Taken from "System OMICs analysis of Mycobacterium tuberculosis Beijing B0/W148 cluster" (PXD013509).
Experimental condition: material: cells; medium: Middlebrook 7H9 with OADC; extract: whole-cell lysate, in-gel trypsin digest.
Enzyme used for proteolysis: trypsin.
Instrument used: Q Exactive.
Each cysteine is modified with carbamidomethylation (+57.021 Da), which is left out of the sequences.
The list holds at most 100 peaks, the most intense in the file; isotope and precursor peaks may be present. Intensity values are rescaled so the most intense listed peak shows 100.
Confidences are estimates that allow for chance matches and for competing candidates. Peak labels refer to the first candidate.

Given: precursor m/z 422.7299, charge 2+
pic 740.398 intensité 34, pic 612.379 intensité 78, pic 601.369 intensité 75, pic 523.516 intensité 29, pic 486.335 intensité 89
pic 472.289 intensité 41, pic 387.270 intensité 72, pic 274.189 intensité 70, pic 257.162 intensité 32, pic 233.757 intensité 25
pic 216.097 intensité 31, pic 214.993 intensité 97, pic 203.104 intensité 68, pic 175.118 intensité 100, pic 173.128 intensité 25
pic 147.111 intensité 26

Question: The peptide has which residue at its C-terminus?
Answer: Arginine, written R.

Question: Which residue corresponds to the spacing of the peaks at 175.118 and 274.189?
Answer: Gap of 99.071 observed, consistent with residue mass 99.068 for valine (V).

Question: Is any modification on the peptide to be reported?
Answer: None.

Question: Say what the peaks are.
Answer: 175.118 -> y1; 216.097 -> a2; 257.162 -> y2-17; 274.189 -> y2; 387.270 -> y3; 486.335 -> y4; 601.369 -> y5

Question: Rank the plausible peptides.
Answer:
- NEDVIVR (firm)

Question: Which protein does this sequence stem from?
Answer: Isocitrate dehydrogenase [NADP] 2 (icd-2, O53611), residues 697 to 703.

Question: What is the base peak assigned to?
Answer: Peak at m/z 175.118, assigned y1: the last residue (R), charge 1+.

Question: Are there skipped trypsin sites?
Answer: None were missed.